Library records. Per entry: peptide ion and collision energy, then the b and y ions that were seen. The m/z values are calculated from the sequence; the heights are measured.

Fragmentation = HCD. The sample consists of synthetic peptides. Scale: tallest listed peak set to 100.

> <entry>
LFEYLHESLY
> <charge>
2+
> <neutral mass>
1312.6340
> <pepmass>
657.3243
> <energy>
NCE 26
No. | m/z | INTENSITY | Ion
---: | ---: | ---: | ---:
1 | 182.081 | 71 | y1
2 | 261.160 | 62 | b2
3 | 295.165 | 14 | y2
4 | 390.202 | 17 | b3
5 | 466.729 | 2 | b7^2
6 | 510.245 | 16 | b8^2
7 | 511.240 | 1 | y4
8 | 527.248 | 1 | y8^2
9 | 566.787 | 4 | b9^2
10 | 600.782 | 6 | y9^2
11 | 648.299 | 20 | y5
12 | 666.350 | 2 | b5
13 | 761.383 | 12 | y6
14 | 803.409 | 5 | b6
15 | 924.446 | 33 | y7
16 | 932.451 | 9 | b7
17 | 1019.483 | 49 | b8
18 | 1053.489 | 100 | y8
19 | 1132.567 | 38 | b9
20 | 1200.557 | 26 | y9
END

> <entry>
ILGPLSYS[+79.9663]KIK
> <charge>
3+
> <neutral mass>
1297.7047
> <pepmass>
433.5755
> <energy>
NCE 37
No. | m/z | INTENSITY | Ion
---: | ---: | ---: | ---:
1 | 147.113 | 100 | y1
2 | 227.175 | 35 | b2
3 | 260.197 | 39 | y2
4 | 284.197 | 26 | b3
5 | 388.292 | 46 | y3
6 | 805.386 | 31 | y6
END

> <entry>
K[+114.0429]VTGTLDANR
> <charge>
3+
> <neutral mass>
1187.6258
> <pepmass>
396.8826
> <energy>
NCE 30
No. | m/z | INTENSITY | Ion
---: | ---: | ---: | ---:
1 | 175.119 | 12 | y1
2 | 238.117 | 1 | y4^2
3 | 289.162 | 11 | y2
4 | 294.659 | 2 | y5^2
5 | 342.214 | 11 | b2
6 | 360.199 | 47 | y3
7 | 443.261 | 8 | b3
8 | 475.226 | 100 | y4
9 | 500.283 | 7 | b4
10 | 588.310 | 14 | y5
11 | 601.330 | 19 | b5
12 | 689.358 | 2 | y6
13 | 714.414 | 2 | b6
14 | 746.379 | 4 | y7
15 | 847.427 | 2 | y8
END

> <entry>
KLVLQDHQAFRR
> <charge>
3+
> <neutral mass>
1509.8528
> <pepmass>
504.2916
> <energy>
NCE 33
No. | m/z | INTENSITY | Ion
---: | ---: | ---: | ---:
1 | 175.119 | 37 | y1
2 | 242.186 | 6 | b2
3 | 339.196 | 6 | y5^2
4 | 341.255 | 3 | b3
5 | 407.725 | 81 | y6^2
6 | 454.339 | 1 | b4
7 | 465.239 | 5 | y7^2
8 | 478.288 | 1 | y3
9 | 529.268 | 13 | y8^2
10 | 549.326 | 3 | y4
11 | 585.810 | 41 | y9^2
12 | 635.344 | 100 | y10^2
13 | 691.886 | 76 | y11^2
14 | 814.443 | 2 | y6
END

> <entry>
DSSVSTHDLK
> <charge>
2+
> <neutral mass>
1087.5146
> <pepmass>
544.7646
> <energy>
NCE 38
No. | m/z | INTENSITY | Ion
---: | ---: | ---: | ---:
1 | 147.113 | 54 | y1
2 | 203.066 | 27 | b2
3 | 260.197 | 22 | y2
4 | 290.098 | 9 | b3
5 | 350.685 | 6 | y6^2
6 | 375.224 | 27 | y3
7 | 400.219 | 5 | y7^2
8 | 512.283 | 38 | y4
9 | 613.330 | 30 | y5
10 | 700.362 | 100 | y6
11 | 799.431 | 23 | y7
12 | 829.332 | 8 | b8
13 | 886.463 | 22 | y8
END

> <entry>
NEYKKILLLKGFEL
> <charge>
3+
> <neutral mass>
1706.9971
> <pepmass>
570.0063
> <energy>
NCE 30
No. | m/z | INTENSITY | Ion
---: | ---: | ---: | ---:
1 | 132.102 | 100 | y1
2 | 244.093 | 58 | b2
3 | 261.145 | 4 | y2
4 | 388.719 | 13 | b6^2
5 | 407.156 | 16 | b3
6 | 445.261 | 11 | b7^2
7 | 501.803 | 4 | b8^2
8 | 587.384 | 9 | y10^2
9 | 593.329 | 44 | y5
10 | 622.392 | 11 | b10^2
11 | 650.903 | 9 | b11^2
12 | 651.431 | 13 | y11^2
13 | 663.346 | 16 | b5
14 | 706.413 | 95 | y6
15 | 724.437 | 13 | b12^2
16 | 732.963 | 40 | y12^2
17 | 776.430 | 20 | b6
18 | 788.958 | 51 | b13^2
19 | 797.484 | 11 | y13^2
20 | 819.497 | 64 | y7
21 | 889.514 | 9 | b7
22 | 932.582 | 25 | y8
23 | 1002.598 | 7 | b8
24 | 1045.666 | 7 | y9
25 | 1115.682 | 7 | b9
26 | 1173.760 | 7 | y10
END